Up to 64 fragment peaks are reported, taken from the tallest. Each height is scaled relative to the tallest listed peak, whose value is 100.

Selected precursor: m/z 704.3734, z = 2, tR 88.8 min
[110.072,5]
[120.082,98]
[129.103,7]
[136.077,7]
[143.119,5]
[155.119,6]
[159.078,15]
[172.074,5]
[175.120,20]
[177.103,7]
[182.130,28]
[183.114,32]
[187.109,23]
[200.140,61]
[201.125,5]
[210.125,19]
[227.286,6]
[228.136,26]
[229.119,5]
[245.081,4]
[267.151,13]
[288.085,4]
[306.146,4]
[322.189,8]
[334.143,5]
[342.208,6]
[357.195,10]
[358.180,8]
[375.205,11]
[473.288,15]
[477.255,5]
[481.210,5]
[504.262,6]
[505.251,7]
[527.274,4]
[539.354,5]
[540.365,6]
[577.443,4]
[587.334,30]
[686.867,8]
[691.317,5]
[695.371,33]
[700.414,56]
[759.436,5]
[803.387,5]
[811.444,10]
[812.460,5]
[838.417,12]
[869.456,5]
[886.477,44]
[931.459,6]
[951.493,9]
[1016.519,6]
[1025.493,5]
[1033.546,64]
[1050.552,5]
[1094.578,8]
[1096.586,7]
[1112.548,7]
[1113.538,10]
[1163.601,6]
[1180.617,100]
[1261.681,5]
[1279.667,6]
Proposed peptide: QVFFE[+57.0215]LNGQLR (confidence 90%)
Elemental formula: C64H98N18O18
Precursor error: +1.1 ppm
Share of listed intensity explained: 67%
Bonds covered: 7 of 10
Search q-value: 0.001
Protein match: Pyruvate carboxylase, mitochondrial (PC, P11498)
Location: 1075-1085
Precursor neutral mass: 1406.732 Da
Order not fixed by the main ion series: Q1-V2, G8-L10
Annotated peaks:
120.082,imm F
172.074,internal NG
175.120,y1
200.140,a2
210.125,b2-H2O
228.136,b2
306.146,internal FE[+57.0215]-CO
334.143,internal FE[+57.0215]
357.195,b3-H2O
358.180,b3-NH3
375.205,b3
473.288,y4
481.210,internal FFE[+57.0215]
504.262,b4-H2O
505.251,b4-NH3
587.334,y5
691.317,b5-NH3
695.371,precursor-H2O++
700.414,y6
869.456,y7-NH3
886.477,y7
1016.519,y8-NH3
1033.546,y8
1163.601,y9-NH3
1180.617,y9
1261.681,y10-H2O

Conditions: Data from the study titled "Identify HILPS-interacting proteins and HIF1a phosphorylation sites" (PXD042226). Species sampled: Homo sapiens. Sample conditions: material: RNA pull-down eluate; treatment: bait: biotinylated antisense HILPS RNA (control). The proteins underwent trypsin digestion. MS2 spectra: HCD, acquired on Q Exactive.